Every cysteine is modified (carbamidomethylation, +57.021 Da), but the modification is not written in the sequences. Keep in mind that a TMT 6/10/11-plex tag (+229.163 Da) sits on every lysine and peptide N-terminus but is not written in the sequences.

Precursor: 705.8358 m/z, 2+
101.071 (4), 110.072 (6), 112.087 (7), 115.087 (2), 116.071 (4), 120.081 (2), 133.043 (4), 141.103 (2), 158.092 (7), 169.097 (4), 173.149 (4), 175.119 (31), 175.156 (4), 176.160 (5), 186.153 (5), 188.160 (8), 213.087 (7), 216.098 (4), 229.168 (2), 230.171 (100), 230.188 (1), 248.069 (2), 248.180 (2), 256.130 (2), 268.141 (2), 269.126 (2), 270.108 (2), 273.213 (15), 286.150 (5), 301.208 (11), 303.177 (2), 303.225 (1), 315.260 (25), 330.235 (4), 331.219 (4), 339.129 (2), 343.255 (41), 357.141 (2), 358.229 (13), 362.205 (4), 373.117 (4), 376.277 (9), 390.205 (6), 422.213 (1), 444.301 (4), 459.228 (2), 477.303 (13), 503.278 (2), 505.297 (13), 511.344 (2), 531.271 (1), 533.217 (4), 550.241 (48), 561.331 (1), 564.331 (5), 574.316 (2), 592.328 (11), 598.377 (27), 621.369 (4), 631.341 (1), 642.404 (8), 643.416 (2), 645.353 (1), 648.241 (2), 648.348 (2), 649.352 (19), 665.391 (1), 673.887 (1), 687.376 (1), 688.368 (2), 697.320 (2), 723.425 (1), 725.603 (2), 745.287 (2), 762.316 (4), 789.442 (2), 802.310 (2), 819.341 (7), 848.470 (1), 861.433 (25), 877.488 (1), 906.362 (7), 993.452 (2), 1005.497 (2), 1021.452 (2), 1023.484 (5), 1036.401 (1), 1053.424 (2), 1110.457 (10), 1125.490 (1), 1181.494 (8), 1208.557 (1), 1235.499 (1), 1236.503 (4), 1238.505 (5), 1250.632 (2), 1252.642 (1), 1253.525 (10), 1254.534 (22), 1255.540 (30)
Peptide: AGFSGPDCSQR
Confidence: firm, 99%
Modifications: only the fixed ones | Molecular formula: C55[13C]4H92N17[15N]O20S | Share of listed intensity explained: 55% | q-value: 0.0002 | Measured neutral mass: 1409.657 Da | Residues whose order the peaks leave open: P6-D7
Assignments: 101.071 -> imm(Q); 112.087 -> imm(R-NH3); 120.081 -> imm(F); 133.043 -> imm(C(cam)); 158.092 -> y1-NH3; 175.119 -> y1; 230.171 -> intact tag; 270.108 -> internal GPD; 273.213 -> a1; 286.150 -> y2-NH3; 301.208 -> b1; 303.177 -> y2; 330.235 -> a2; 357.141 -> internal SGPD; 358.229 -> b2; 373.117 -> internal PDC; 390.205 -> y3; 477.303 -> a3; 505.297 -> b3; 533.217 -> y4-NH3; 550.241 -> y4; 564.331 -> a4; 574.316 -> b4-H2O; 592.328 -> b4; 631.341 -> b5-H2O; 648.241 -> y5-NH3; 649.352 -> b5; 697.320 -> precursor-NH3 2+; 745.287 -> y6-NH3; 762.316 -> y6; 802.310 -> y7-NH3; 819.341 -> y7; 861.433 -> b7; 906.362 -> y8; 1021.452 -> b8; 1036.401 -> y9-NH3; 1053.424 -> y9; 1110.457 -> y10

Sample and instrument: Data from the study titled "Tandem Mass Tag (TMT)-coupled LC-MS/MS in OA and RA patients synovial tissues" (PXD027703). The sample was taken from Homo sapiens. Experimental condition: run type: fraction series; material: synovial tissue; mixed groups: rheumatoid arthritis pools and osteoarthritis pools; extract: high pH reversed-phase peptide fraction. Digestion: trypsin. Acquired on Q Exactive with HCD.